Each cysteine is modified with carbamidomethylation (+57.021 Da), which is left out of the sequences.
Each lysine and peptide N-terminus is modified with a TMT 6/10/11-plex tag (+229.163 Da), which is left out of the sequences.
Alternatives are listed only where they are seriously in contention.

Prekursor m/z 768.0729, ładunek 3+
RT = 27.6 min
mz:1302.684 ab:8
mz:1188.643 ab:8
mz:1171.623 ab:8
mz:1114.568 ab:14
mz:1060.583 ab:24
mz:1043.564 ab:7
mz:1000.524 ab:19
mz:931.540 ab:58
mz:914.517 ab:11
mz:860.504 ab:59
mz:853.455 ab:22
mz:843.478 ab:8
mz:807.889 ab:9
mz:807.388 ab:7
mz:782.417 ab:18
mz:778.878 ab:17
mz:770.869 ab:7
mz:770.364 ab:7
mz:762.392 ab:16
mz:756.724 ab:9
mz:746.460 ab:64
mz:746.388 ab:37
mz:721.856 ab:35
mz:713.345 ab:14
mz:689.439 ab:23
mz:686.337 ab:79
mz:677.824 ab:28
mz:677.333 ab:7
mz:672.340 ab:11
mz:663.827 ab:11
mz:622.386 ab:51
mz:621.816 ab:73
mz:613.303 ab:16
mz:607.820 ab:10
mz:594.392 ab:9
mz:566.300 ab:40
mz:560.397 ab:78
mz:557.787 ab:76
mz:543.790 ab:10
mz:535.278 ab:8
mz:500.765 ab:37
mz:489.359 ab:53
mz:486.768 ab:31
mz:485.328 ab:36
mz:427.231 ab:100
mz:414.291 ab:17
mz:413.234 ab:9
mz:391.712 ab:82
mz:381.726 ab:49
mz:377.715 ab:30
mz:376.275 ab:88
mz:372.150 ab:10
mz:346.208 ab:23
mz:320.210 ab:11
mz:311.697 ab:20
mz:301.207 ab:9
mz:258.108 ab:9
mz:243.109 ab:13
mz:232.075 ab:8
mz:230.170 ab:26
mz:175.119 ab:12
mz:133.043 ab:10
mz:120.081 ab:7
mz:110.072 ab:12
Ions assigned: {"376.275": "y(1) +K", "489.359": "y(2) +L", "560.397": "y(3) +A", "689.439": "y(4) +E", "746.460": "y(5) +G", "860.504": "y(6) +N", "931.540": "y(7) +A", "1060.583": "y(8) +E", "1188.643": "y(9) +Q", "1302.684": "y(10) +N", "301.207": "b(1) +A", "414.291": "b(2) +I", "485.328": "b(3) +A", "622.386": "b(4) +H", "311.697": "b(4)(2+)", "782.417": "b(5) +C", "391.712": "b(5)(2+)", "853.455": "b(6) +A", "427.231": "b(6)(2+)", "1000.524": "b(7) +F", "500.765": "b(7)(2+)", "1114.568": "b(8) +N", "557.787": "b(8)(2+)", "621.816": "b(9)(2+) +Q", "686.337": "b(10)(2+) +E", "721.856": "b(11)(2+) +A", "778.878": "b(12)(2+) +N", "807.388": "b(13)(2+) +G", "843.478": "y(6)-NH3", "914.517": "y(7)-NH3", "1043.564": "y(8)-NH3", "1171.623": "y(9)-NH3", "613.303": "b(9)-NH3(2+)", "677.333": "b(10)-H2O(2+)", "677.824": "b(10)-NH3(2+)", "713.345": "b(11)-NH3(2+)", "770.364": "b(12)-NH3(2+)", "594.392": "a(4)", "762.392": "parent-NH3(3+)", "232.075": "int(CA)", "243.109": "int(NQ)", "258.108": "int(QE)", "372.150": "int(NQE)", "110.072": "Imm-H", "120.081": "Imm-F", "133.043": "Imm-C(cam)", "230.170": "whole tag", "770.869": "b(12)-NH3(2+) isotope", "807.889": "b(13)(2+) isotope"}
Rank 1: AIAHCAFNQEANGEALK
Probability: 0.99
Could also be: none in contention
Molecular formula: C94[13C]8H162N26[15N]2O30S
Calculated mass: 2301.1941 Da
Intensity explained: 82%
Bond coverage: 16 of 16
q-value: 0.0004
Source protein: C4-dicarboxylate ABC transporter substrate-binding protein (DQK91_02430, A0A6P1ZLW4)
Neutral mass: 2301.197 Da

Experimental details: The sample originates from Oceanidesulfovibrio marinus. Digestion enzyme: trypsin. Recorded with HCD fragmentation (instrument: Q Exactive Plus).